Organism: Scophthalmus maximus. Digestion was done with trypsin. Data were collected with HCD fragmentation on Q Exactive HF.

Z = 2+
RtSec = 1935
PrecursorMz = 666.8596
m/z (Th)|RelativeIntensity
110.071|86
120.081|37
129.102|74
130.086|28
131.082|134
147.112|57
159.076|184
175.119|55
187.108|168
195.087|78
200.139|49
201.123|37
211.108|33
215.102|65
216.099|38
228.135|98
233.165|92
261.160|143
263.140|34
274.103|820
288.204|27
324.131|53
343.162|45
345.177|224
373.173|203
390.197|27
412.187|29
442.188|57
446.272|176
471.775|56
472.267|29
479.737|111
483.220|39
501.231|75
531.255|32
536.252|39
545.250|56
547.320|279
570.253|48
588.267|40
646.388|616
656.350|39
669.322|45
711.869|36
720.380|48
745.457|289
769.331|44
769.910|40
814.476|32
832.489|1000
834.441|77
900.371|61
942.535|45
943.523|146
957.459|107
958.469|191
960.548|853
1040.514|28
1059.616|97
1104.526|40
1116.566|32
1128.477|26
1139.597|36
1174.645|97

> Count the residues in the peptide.
13 residues.

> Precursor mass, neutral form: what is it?
The value is 1331.705 Da, the product of (m/z − 1.00728) and 2.

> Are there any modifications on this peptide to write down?
No, none to report.

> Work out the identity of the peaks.
175.119 is y(1) | 288.204 is y(2) | 446.272 is y(4) | 547.320 is y(5) | 646.388 is y(6) | 745.457 is y(7) | 832.489 is y(8) | 960.548 is y(9) | 1059.616 is y(10) | 1174.645 is y(11) | 159.076 is b(2) | 274.103 is b(3) | 373.173 is b(4) | 501.231 is b(5) | 588.267 is b(6) | 814.476 is y(8)-H2O | 942.535 is y(9)-H2O | 943.523 is y(9)-NH3 | 471.775 is y(9)-H2O 2+ | 472.267 is y(9)-NH3 2+ | 483.220 is b(5)-H2O | 570.253 is b(6)-H2O | 669.322 is b(7)-H2O | 131.082 is a(2) | 345.177 is a(4) | 187.108 is internal SV | 200.139 is internal VQ-CO | 201.123 is internal VT | 215.102 is internal DV | 216.099 is internal QS | 228.135 is internal VQ | 343.162 is internal DVQ

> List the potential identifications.
SADVQSVVTGTIR
Est. probability: 0.99

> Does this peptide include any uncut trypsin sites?
No, none.

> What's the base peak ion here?
The signal at m/z 832.489 corresponds to y(8), namely the last 8 residues (SVVTGTIR), charge 1+.

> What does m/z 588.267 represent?
The m/z 588.267 peak is b(6), meaning the first 6 residues (SADVQS), charge 1+.

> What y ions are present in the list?
y1, y2, y4, y5, y6, y7, y8, y9, y10 and y11.